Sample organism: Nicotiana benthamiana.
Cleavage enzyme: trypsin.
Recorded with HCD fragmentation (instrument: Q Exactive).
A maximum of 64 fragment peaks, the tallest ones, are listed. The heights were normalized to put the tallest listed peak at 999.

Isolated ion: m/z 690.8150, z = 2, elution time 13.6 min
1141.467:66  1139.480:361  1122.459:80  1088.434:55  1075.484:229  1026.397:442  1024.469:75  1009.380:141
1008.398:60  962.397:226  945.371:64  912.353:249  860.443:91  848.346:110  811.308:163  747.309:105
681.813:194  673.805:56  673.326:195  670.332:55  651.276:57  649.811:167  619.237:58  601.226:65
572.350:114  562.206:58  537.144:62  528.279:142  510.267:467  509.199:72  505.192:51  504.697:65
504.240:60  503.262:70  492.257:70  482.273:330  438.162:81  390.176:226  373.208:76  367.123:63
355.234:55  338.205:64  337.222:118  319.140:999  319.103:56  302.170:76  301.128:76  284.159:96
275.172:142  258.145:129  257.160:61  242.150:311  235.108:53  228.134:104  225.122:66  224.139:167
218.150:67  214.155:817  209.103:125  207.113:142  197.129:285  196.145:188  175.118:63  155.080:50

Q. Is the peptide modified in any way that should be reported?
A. Yes. On the peptide: carbamidomethylation on C6 and oxidation on M7.

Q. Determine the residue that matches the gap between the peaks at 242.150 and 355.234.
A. Subtraction gives 113.084, which matches the residue mass of leucine or isoleucine (L/I) (113.084).

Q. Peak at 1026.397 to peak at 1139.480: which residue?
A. The two peaks differ by 113.083; this matches leucine or isoleucine (L/I), residue mass 113.084.

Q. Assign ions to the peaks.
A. 275.172 (y2 +QK) | 504.240 (y4 +ND) | 651.276 (y5 +M[Oxidation]) | 811.308 (y6 +C[Carbamidomethyl]) | 912.353 (y7 +T) | 1026.397 (y8 +N) | 1139.480 (y9 +I) | 242.150 (b2 +QI) | 355.234 (b3 +I) | 257.160 (y2-H2O) | 258.145 (y2-NH3) | 747.309 (y6-CH4SO) | 962.397 (y8-CH4SO) | 1009.380 (y8-NH3) | 504.697 (y8-H2O^2+) | 505.192 (y8-NH3^2+) | 1075.484 (y9-CH4SO) | 1122.459 (y9-NH3) | 224.139 (b2-H2O) | 225.122 (b2-NH3) | 337.222 (b3-H2O) | 338.205 (b3-NH3) | 214.155 (a2) | 681.813 (parent-H2O^2+) | 537.144 (int C[Carbamidomethyl]M[Oxidation]ND)

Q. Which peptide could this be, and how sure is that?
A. QIINTC[Carbamidomethyl]M[Oxidation]NDQK (confident, 99%)

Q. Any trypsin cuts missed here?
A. Missed cleavages: none.

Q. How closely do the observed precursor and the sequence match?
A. Since the calculated m/z is 690.8159, the error works out to -1.4 ppm.

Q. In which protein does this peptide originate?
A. Elongation factor 2 (LOC104247157, A0A1U7YHJ7, Nicotiana sylvestris), residues 281 to 291; the same sequence is also encoded elsewhere (other genes: 3).

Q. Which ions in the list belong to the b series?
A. b2 and b3.